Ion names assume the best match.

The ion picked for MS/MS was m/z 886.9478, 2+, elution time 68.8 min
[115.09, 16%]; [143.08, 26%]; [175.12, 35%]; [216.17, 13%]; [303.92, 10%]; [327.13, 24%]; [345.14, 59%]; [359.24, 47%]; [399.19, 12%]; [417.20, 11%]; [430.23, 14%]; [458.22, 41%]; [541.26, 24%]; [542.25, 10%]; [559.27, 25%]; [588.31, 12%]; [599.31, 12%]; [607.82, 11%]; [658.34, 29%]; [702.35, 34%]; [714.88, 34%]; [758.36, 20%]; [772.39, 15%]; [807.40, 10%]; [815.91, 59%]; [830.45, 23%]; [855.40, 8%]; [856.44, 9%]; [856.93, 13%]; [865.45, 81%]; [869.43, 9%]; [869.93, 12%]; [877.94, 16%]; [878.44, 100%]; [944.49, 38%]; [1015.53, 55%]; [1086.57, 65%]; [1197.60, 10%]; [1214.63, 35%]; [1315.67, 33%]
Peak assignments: y1 +R = 175.12, y3 +AL = 359.24, y5 +ND = 588.31, y6 +N = 702.35, y7 +K = 830.45, y8 +N = 944.49, y9 +A = 1015.53, y10 +A = 1086.57, y11 +Q = 1214.63, y11++ = 607.82, y12 +T = 1315.67, y12++ = 658.34, y13++ +L = 714.88, y14++ +D = 772.39, y15++ +S = 815.91, b1 +[+43.0058]-V = 143.08, b3 +SD = 345.14, b4 +L = 458.22, b5 +T = 559.27, b7 +QA = 758.36, y11-NH3 = 1197.60, y11-NH3++ = 599.31, y15-NH3++ = 807.40, b3-H2O = 327.13, b5-H2O = 541.26, a1 = 115.09, a4 = 430.23, precursor-H2O++ = 877.94, precursor-NH3++ = 878.44, SDLT internal = 417.20
Peptide call: [+43.0058]-VSDLTQAANKNNDALR
Assignment confidence: 90%
Also possible: nothing close
PTMs: carbamylation on the N-terminus; Monoisotopic mass: 1771.8813 Da; Share of listed intensity explained: 84%; Cleavages seen: 13 of 15; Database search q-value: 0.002; Species: Mus musculus; Residues the ladder does not order: N12-D13, A14-L15

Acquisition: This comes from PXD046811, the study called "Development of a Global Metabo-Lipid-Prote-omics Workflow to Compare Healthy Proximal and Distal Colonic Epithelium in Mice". Species sampled: Mus musculus. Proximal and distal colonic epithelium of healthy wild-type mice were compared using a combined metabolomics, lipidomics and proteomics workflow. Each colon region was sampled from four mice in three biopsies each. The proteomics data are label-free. Sample details: genotype: wild type; health: healthy. The proteins were cleaved with trypsin. MS/MS on Q Exactive HF-X, fragmentation by HCD.